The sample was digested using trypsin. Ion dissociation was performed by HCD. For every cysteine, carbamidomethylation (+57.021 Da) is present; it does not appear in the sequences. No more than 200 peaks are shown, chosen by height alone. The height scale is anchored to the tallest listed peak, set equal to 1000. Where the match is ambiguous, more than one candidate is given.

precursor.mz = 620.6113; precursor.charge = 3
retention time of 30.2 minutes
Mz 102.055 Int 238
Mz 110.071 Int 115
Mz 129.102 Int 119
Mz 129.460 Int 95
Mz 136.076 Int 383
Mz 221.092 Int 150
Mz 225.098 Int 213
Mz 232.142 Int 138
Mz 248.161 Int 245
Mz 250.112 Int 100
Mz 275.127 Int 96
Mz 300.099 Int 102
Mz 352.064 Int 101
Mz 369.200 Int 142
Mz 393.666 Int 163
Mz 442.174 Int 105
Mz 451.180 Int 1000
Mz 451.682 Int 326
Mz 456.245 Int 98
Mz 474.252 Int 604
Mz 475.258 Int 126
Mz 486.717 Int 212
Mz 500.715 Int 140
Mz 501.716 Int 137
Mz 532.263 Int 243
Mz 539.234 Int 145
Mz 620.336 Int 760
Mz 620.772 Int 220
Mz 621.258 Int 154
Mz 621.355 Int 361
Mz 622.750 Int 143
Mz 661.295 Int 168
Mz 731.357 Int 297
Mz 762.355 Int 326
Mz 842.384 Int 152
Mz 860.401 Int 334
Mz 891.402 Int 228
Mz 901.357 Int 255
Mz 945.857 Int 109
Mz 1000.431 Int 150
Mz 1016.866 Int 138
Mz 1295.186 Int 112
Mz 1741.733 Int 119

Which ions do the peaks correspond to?
102.055  Imm-E
110.071  Imm-H
129.102  y1-H2O
225.098  b2
248.161  y2
250.112  b4++
275.127  int HH
393.666  b7++
442.174  b8-H2O++
451.180  b8++
451.682  b8++ isotope
456.245  y4-H2O
474.252  y4
475.258  y4 isotope
500.715  b9++
622.750  b11++
731.357  y7
842.384  y8-H2O
860.401  y8
901.357  b8
1000.431  b9

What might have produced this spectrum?
SHHHATDDVEDAAPETK
Reliability: secure

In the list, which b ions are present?
b2, b4, b7, b8, b9 and b11.

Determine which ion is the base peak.
m/z 451.180 corresponds to b8++, i.e. the first 8 residues (SHHHATDD), charge 2+.

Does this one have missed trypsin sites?
No missed cleavages.